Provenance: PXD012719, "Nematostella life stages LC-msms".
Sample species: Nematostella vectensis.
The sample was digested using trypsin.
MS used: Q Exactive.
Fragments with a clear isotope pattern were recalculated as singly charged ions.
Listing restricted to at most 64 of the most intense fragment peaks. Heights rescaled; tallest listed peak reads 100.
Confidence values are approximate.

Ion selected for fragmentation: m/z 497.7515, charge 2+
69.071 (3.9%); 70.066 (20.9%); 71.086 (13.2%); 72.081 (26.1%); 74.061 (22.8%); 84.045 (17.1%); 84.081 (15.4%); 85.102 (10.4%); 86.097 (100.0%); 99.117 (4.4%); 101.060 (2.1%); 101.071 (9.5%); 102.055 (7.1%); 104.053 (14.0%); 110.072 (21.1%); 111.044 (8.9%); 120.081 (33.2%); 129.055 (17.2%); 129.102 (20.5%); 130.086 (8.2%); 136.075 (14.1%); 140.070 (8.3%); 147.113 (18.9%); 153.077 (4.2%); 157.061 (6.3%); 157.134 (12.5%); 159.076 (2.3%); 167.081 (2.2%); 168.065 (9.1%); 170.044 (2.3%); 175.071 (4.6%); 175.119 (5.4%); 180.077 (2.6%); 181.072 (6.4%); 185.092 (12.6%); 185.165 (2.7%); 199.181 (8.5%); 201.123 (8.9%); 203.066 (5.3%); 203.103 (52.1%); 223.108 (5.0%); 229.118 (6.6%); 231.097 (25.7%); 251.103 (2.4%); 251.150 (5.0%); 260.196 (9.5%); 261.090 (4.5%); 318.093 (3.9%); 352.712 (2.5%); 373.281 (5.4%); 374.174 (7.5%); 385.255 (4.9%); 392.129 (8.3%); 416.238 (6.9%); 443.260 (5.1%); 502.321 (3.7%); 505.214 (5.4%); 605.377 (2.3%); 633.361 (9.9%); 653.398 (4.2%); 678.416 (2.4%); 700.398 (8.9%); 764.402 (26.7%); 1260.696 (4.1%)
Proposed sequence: TEMMELLK, confident
Formula: C42H75N9O14S2 | Calculated monoisotopic mass: 993.4875 Da | Precursor mass error: +1.0 ppm | Backbone bonds with an ion: 6 of 7 | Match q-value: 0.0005 | Source protein: EF-hand domain-containing protein (NEMVEDRAFT_v1g74684, A7RJ74) | Residues: 19-26 | Measured neutral mass: 993.488 Da | Residues the ladder does not order: T1-E2
Peaks accounted for: 86.097 (imm(L/I)), 203.103 (a2), 764.402 (y6), 231.097 (b2), 74.061 (a1), 129.102 (y1-H2O), 147.113 (y1), 84.045 (imm(E-H2O)), 84.081 (imm(K-NH3)), 104.053 (imm(M)), 633.361 (y5), 260.196 (y2), 392.129 (int(EMM)), 130.086 (y1-NH3), 374.174 (int(MEL)), 102.055 (imm(E)), 505.214 (int(MMEL)), 373.281 (y3), 261.090 (int(EM)), 502.321 (y4)